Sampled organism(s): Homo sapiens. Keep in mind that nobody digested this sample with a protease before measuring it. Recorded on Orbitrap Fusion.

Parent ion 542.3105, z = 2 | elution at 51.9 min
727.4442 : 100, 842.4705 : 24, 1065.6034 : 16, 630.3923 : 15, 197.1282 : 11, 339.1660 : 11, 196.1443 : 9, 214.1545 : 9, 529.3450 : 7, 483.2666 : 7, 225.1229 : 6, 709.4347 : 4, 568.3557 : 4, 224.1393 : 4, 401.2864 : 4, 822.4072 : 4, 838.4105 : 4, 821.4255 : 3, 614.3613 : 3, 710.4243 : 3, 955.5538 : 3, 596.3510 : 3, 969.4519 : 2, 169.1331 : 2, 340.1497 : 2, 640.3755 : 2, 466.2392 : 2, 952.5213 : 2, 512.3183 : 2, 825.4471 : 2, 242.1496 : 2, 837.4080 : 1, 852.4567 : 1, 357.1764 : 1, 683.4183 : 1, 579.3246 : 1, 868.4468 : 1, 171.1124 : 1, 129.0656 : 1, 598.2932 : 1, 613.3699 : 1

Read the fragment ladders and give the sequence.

Precursor at m/z 542.3105 and 2+, hence neutral mass 1082.606 Da.

y series (read from the C-terminus; start 19.018, water plus a proton):
y(n) 401.2864: +382.2686 = a gap of unknown composition
y(n) 529.3450: +128.0586 = Q
y(n) 630.3923: +101.0473 = T
y(n) 727.4442: +97.0519 = P
y(n) 842.4705: +115.0263 = D
y(n) 955.5538: +113.0833 = L/I
Subtract the last y ion from the whole peptide (MH+): 128.06 = Q

In the b series, reading runs from the N-terminus and begins at a proton (1.007):
b2 242.1496: +241.1423 = a mass that would fit L/I + Q
b3 357.1764: +115.0268 = D
b(n) 952.5213: +595.3449 = a gap of unknown composition
From the last b ion up to MH+ less water: 113.08 = L/I

b 952.5213 plus y 401.2864 differs from the neutral mass plus two protons by 269.19 = a mass that would fit L/I + R

That gives QLDPTQ[269.19 Da]L; these steps do not settle the rest. Read L as L or I.

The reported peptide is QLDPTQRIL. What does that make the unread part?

RI weighs 269.185, for the gap of 269.19.
Total: 1082.608 Da calculated, 1082.606 Da from the precursor.

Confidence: almost certain, 99%
Marked peaks:
a2	214.1545
b2-H2O	224.1393
b2-NH3	225.1229
b2	242.1496
b3-H2O	339.1660
b3-NH3	340.1497
b3	357.1764
y3	401.2864
int(PTQR)	483.2666
y4-NH3	512.3183
y4	529.3450
int(PTQRI)	596.3510
y5-NH3	613.3699
y5	630.3923
y6-H2O	709.4347
y6-NH3	710.4243
y6	727.4442
b7-H2O	821.4255
b7-NH3	822.4072
y7-NH3	825.4471
y7	842.4705
b8	952.5213
y8	955.5538